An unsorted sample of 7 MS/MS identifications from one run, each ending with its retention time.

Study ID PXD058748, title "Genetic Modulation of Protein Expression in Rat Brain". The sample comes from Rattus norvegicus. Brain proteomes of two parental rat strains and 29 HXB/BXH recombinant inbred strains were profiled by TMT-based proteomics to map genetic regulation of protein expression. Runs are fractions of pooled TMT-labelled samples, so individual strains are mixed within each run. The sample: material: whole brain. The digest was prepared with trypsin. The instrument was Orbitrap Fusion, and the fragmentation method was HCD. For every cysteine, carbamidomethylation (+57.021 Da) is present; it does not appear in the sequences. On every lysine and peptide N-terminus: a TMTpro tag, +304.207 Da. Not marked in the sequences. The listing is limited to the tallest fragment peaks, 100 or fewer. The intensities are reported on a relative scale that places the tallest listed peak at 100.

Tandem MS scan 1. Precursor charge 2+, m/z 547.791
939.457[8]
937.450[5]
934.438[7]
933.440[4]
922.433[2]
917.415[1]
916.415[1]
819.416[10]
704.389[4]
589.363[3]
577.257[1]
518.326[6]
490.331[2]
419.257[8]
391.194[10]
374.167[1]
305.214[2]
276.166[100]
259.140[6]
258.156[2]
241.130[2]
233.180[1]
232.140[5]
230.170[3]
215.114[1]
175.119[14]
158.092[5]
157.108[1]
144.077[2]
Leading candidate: NVADDTR, 0.99
Assignments: 175.119 y1 +R; 276.166 y2 +T; 391.194 y3 +D; 577.257 y5 +AD; 419.257 b1 +N; 518.326 b2 +V; 589.363 b3 +A; 704.389 b4 +D; 819.416 b5 +D; 157.108 y1-H2O; 158.092 y1-NH3; 258.156 y2-H2O; 259.140 y2-NH3; 374.167 y3-NH3; 490.331 a2; 305.214 tag ion
Elution time: 12.9 minutes

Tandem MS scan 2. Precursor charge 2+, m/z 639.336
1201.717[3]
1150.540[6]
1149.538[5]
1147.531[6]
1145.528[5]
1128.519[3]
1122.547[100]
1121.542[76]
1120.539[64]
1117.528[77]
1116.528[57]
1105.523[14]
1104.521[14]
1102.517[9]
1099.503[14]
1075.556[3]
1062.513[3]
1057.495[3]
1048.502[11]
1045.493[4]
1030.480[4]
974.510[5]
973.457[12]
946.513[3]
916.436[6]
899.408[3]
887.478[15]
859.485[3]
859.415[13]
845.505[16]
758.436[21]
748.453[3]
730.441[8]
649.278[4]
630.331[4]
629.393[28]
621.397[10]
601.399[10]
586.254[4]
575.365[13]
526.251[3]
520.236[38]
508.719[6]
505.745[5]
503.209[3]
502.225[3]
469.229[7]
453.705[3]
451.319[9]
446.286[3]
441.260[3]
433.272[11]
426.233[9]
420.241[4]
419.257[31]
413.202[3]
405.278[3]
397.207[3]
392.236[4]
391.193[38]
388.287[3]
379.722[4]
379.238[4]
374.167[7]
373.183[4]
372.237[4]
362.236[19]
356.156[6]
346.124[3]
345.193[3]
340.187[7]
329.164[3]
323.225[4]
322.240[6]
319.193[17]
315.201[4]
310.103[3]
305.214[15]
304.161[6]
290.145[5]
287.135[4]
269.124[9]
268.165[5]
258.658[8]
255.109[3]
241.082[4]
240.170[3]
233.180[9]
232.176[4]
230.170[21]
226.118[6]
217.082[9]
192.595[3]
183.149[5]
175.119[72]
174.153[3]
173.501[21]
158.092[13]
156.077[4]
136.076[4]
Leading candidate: GGPLEESER, 0.99
Assignments: 175.119 y1 +R; 304.161 y2 +E; 391.193 y3 +S; 520.236 y4 +E; 649.278 y5 +E; 859.415 y7 +PL; 916.436 y8 +G; 362.236 b1 +G; 419.257 b2 +G; 629.393 b4 +PL; 758.436 b5 +E; 887.478 b6 +E; 974.510 b7 +S; 158.092 y1-NH3; 287.135 y2-NH3; 373.183 y3-H2O; 374.167 y3-NH3; 502.225 y4-H2O; 503.209 y4-NH3; 899.408 y8-NH3; 601.399 a4; 730.441 a5; 859.485 a6; 946.513 a7; 630.331 p-H2O(2+); 268.165 int GPL; 340.187 int PLE; 346.124 int EES; 397.207 int GPLE; 469.229 int PLEE; 305.214 tag ion
Elution time: 18.7 minutes

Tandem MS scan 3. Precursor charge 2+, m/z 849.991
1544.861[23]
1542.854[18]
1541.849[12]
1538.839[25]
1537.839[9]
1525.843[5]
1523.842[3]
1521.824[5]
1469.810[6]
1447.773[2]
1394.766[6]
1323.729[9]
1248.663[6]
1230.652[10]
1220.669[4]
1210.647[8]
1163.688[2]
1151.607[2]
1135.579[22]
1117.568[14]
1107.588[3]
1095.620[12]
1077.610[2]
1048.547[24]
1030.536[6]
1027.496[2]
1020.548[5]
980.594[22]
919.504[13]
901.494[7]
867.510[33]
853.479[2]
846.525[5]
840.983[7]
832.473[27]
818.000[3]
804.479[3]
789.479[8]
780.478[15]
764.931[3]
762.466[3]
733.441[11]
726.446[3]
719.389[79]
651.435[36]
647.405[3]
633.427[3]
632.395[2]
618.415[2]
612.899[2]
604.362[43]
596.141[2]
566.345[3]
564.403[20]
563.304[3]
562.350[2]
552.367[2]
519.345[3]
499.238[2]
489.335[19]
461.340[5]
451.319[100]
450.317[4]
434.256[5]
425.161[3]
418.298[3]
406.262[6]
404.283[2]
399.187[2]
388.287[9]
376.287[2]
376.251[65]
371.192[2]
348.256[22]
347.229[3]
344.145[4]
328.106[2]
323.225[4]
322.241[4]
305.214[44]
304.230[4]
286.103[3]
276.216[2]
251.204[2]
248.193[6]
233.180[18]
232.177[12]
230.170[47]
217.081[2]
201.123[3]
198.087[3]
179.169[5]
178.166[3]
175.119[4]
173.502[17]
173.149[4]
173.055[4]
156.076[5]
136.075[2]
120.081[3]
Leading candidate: ALDDISESIK, 0.99
Assignments: 451.319 y1 +K; 564.403 y2 +I; 651.435 y3 +S; 780.478 y4 +E; 867.510 y5 +S; 434.256 y5(2+); 980.594 y6 +I; 1095.620 y7 +D; 1210.647 y8 +D; 1323.729 y9 +L; 376.251 b1 +A; 489.335 b2 +L; 604.362 b3 +D; 719.389 b4 +D; 832.473 b5 +I; 919.504 b6 +S; 1048.547 b7 +E; 1135.579 b8 +S; 1248.663 b9 +I; 633.427 y3-H2O; 762.466 y4-H2O; 1077.610 y7-H2O; 901.494 b6-H2O; 1030.536 b7-H2O; 1117.568 b8-H2O; 1230.652 b9-H2O; 348.256 a1; 461.340 a2; 804.479 a5; 1020.548 a7; 1107.588 a8; 1220.669 a9; 840.983 p-H2O(2+); 201.123 int IS; 217.081 int SE; 344.145 int LDD; 305.214 tag ion
Elution time: 73.9 minutes

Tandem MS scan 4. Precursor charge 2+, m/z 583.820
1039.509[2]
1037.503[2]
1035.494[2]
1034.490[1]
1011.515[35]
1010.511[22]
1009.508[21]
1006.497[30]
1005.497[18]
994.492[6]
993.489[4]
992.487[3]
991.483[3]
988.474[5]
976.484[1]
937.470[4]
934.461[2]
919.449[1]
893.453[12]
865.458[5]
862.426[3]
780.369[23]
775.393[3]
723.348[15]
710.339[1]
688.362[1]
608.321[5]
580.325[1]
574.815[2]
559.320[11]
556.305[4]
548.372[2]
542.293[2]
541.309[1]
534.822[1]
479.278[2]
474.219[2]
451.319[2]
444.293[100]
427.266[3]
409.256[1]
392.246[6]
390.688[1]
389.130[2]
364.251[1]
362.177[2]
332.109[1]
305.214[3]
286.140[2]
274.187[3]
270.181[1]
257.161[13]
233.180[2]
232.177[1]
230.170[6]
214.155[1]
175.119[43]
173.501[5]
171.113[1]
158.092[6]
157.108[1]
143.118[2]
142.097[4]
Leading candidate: SSEDGIVR, 0.99
Assignments: 175.119 y1 +R; 274.187 y2 +V; 444.293 y4 +GI; 559.320 y5 +D; 688.362 y6 +E; 775.393 y7 +S; 392.246 b1 +S; 479.278 b2 +S; 608.321 b3 +E; 723.348 b4 +D; 780.369 b5 +G; 893.453 b6 +I; 157.108 y1-H2O; 158.092 y1-NH3; 257.161 y2-NH3; 427.266 y4-NH3; 541.309 y5-H2O; 542.293 y5-NH3; 364.251 a1; 580.325 a3; 865.458 a6; 574.815 p-H2O(2+); 143.118 int GI-CO; 171.113 int GI; 270.181 int GIV; 286.140 int DGI; 332.109 int SED; 389.130 int SEDG; 305.214 tag ion
Elution time: 17.5 minutes

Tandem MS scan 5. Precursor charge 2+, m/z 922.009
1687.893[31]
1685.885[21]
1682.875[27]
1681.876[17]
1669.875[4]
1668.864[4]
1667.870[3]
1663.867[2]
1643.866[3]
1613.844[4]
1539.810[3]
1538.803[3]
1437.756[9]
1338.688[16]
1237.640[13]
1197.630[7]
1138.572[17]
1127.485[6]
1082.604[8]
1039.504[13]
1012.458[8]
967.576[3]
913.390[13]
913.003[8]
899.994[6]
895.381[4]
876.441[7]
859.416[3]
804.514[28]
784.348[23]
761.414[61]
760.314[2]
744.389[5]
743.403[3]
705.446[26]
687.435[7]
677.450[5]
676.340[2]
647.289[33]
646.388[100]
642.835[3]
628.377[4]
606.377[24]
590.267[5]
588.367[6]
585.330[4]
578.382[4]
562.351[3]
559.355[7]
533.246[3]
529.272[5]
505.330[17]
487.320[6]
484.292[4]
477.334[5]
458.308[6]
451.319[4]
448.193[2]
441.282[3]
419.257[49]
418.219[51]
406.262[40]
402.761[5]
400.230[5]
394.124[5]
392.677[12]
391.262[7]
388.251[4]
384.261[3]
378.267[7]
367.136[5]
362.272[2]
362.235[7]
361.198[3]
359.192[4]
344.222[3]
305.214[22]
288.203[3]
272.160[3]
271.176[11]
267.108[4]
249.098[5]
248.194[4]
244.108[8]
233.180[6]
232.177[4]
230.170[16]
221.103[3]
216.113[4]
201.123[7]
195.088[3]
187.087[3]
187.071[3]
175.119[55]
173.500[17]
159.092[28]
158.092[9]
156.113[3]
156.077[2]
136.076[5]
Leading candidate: TVTVVYDDSTGLIR, 0.99
Assignments: 175.119 y1 +R; 288.203 y2 +I; 458.308 y4 +GL; 559.355 y5 +T; 646.388 y6 +S; 761.414 y7 +D; 876.441 y8 +D; 1039.504 y9 +Y; 1138.572 y10 +V; 1237.640 y11 +V; 1338.688 y12 +T; 1437.756 y13 +V; 406.262 b1 +T; 505.330 b2 +V; 606.377 b3 +T; 705.446 b4 +V; 804.514 b5 +V; 967.576 b6 +Y; 1082.604 b7 +D; 1197.630 b8 +D; 158.092 y1-NH3; 271.176 y2-NH3; 384.261 y3-NH3; 441.282 y4-NH3; 628.377 y6-H2O; 743.403 y7-H2O; 744.389 y7-NH3; 859.416 y8-NH3; 487.320 b2-H2O; 588.367 b3-H2O; 687.435 b4-H2O; 378.267 a1; 477.334 a2; 578.382 a3; 677.450 a4; 913.003 p-H2O(2+); 201.123 int VT; 272.160 int TGL; 359.192 int STGL; 394.124 int YDD; 136.076 imm(Y); 305.214 tag ion
Elution time: 76.7 minutes

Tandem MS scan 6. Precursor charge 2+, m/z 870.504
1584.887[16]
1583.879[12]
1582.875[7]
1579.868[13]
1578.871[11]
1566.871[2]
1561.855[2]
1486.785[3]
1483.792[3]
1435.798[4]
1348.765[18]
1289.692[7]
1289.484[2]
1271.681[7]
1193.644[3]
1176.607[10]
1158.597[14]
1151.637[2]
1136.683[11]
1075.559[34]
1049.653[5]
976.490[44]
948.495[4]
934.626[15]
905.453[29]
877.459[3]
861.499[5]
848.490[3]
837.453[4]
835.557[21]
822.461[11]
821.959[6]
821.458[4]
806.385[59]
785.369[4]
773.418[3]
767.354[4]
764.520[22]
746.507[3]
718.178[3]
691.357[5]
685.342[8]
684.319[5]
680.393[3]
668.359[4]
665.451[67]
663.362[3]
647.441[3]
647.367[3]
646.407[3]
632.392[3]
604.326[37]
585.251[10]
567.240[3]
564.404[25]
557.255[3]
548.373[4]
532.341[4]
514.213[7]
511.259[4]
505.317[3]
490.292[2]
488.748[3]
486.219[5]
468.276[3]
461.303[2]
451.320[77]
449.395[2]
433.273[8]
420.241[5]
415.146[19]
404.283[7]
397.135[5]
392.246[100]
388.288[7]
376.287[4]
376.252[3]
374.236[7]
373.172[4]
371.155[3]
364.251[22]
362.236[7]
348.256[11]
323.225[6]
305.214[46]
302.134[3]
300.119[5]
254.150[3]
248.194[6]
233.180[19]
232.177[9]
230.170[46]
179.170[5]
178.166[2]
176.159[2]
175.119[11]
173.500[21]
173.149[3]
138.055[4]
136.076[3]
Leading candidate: SPDSDVAVTLK, 0.99
Assignments: 451.320 y1 +K; 564.404 y2 +L; 665.451 y3 +T; 764.520 y4 +V; 835.557 y5 +A; 934.626 y6 +V; 1049.653 y7 +D; 1136.683 y8 +S; 1348.765 y10 +PD; 392.246 b1 +S; 604.326 b3 +PD; 691.357 b4 +S; 806.385 b5 +D; 905.453 b6 +V; 976.490 b7 +A; 1075.559 b8 +V; 1176.607 b9 +T; 1289.692 b10 +L; 647.441 y3-H2O; 746.507 y4-H2O; 1158.597 b9-H2O; 1271.681 b10-H2O; 364.251 a1; 461.303 a2; 663.362 a4; 877.459 a6; 948.495 a7; 861.499 p-H2O(2+); 300.119 int PDS; 302.134 int SDV; 373.172 int SDVA; 415.146 int PDSD; 514.213 int PDSDV; 585.251 int PDSDVA; 305.214 tag ion
Elution time: 54.8 minutes

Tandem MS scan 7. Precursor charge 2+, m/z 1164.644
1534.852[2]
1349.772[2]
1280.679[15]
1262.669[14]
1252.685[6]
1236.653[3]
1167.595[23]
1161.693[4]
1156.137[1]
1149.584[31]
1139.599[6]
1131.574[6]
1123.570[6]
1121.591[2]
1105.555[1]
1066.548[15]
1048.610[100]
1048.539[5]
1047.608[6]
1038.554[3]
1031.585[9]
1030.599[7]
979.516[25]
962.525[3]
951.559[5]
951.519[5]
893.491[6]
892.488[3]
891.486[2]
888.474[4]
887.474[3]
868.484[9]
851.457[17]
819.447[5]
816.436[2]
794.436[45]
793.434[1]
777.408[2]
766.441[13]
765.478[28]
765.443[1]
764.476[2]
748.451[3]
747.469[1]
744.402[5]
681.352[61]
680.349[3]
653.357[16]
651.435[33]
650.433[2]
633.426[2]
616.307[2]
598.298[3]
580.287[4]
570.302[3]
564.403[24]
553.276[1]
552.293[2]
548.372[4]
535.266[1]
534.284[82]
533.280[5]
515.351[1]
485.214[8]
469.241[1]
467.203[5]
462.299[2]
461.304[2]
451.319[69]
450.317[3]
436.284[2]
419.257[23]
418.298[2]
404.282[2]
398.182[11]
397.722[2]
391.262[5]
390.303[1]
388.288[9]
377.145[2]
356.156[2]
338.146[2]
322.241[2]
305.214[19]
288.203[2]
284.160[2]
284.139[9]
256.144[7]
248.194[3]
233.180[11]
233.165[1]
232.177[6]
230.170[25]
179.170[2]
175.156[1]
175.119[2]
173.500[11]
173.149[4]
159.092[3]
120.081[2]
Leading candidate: NDFIGQSTIPWNSLK, 0.99
Assignments: 451.319 y1 +K; 564.403 y2 +L; 651.435 y3 +S; 765.478 y4 +N; 951.559 y5 +W; 1048.610 y6 +P; 1161.693 y7 +I; 1349.772 y9 +ST; 1534.852 y11 +GQ; 419.257 b1 +N; 534.284 b2 +D; 681.352 b3 +F; 794.436 b4 +I; 851.457 b5 +G; 979.516 b6 +Q; 1066.548 b7 +S; 1167.595 b8 +T; 1280.679 b9 +I; 633.426 y3-H2O; 747.469 y4-H2O; 748.451 y4-NH3; 1030.599 y6-H2O; 1031.585 y6-NH3; 777.408 b4-NH3; 1048.539 b7-H2O; 1149.584 b8-H2O; 1262.669 b9-H2O; 391.262 a1; 653.357 a3; 766.441 a4; 951.519 a6; 1038.554 a7; 1139.599 a8; 1252.685 a9; 1156.137 p-NH3(2+); 256.144 int PW-CO; 284.139 int PW; 398.182 int PWN; 485.214 int PWNS; 598.298 int PWNSL; 120.081 imm(F); 159.092 imm(W); 305.214 tag ion
Elution time: 92.2 minutes